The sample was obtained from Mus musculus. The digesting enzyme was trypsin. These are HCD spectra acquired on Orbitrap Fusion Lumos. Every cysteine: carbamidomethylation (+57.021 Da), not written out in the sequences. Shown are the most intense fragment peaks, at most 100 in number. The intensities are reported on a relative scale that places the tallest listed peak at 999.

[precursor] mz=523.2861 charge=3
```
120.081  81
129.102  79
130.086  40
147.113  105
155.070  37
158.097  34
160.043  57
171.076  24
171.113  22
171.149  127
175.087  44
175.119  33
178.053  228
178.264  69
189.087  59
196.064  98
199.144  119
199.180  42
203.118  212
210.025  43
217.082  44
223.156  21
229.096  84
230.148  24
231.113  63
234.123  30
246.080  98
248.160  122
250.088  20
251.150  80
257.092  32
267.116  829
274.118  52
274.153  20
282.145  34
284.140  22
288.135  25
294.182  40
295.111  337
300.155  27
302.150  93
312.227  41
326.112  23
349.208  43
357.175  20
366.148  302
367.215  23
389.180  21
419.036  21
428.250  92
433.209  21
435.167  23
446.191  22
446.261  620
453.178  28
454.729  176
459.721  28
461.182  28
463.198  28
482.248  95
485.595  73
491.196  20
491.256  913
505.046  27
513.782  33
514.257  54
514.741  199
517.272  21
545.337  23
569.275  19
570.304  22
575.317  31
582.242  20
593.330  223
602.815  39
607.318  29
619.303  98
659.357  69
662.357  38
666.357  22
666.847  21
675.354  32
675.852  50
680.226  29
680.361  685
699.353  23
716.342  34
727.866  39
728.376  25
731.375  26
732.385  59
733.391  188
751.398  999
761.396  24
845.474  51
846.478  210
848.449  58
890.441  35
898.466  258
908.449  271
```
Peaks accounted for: 175.119 -> y1+ +R; 545.337 -> y4+ +LKE; 367.215 -> y6++ +ST; 848.449 -> y7+ +D; 602.815 -> y10++ +DQI; 659.357 -> y11++ +I; 485.595 -> y12+++ +H; 251.150 -> b2+ +LH; 607.318 -> b5+ +IDQ; 223.156 -> a2+
Leading candidate: LHIDQIDSTLKER
P(correct): 90%
Modifications: none
Precursor mass error: -0.1 ppm
Explained intensity: 4%
Cleavages seen: 8 of 12
Order not shown by the fragments: D4-Q5, S8-T9, L10-E12
Likely also present: M(+15.99)FASFPTTK, charge 2, m/z 523.25; its peaks: 147.113 -> y1+; 248.160 -> y2+; 295.111 -> b2+; 349.208 -> y3+; 366.148 -> b3+; 446.261 -> y4+; 453.178 -> b4+; 593.330 -> y5+; 680.361 -> y6+; 751.398 -> y7+; 898.466 -> y8+